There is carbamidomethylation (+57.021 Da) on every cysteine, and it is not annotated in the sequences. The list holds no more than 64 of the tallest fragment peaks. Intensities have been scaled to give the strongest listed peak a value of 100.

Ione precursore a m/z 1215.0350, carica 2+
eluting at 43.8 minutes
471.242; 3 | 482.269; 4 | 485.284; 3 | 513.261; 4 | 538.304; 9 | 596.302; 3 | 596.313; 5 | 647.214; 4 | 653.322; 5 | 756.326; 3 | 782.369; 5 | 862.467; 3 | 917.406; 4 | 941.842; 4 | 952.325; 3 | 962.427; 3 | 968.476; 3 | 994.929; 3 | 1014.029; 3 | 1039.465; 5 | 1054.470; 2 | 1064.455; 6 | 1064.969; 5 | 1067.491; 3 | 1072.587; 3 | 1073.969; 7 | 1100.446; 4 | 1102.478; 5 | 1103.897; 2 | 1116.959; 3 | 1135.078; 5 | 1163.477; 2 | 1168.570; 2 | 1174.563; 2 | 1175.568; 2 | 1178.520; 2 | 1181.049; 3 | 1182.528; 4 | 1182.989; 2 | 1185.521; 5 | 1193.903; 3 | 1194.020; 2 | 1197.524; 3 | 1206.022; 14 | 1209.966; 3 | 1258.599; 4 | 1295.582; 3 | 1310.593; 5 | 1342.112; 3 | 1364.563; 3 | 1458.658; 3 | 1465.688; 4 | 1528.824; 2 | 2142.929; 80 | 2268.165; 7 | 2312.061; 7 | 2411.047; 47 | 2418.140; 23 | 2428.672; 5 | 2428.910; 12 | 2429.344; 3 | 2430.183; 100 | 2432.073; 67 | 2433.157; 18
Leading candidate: DGIPVNCTNFQN(deam)GEVEDYTVR via the M+1 peak (0.80)
Measured neutral mass: 2428.055 Da (M+1 peak)
Peak annotations:
b5 482.27
y4 538.30
b6 596.30
y5 653.32
b7 756.33
y6 782.37
y9 1067.49
y10 1182.53
parent-NH3 2+ 1206.02
y11 1310.59
y18 2142.93

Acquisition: Taxonomy: Chryseobacterium nematophagum. Conditions of this sample: material: culture supernatant (secreted proteins); genotype: wild type; time: overnight culture; extract: TCA precipitation. Protein digestion was performed with trypsin. The instrument was timsTOF HT.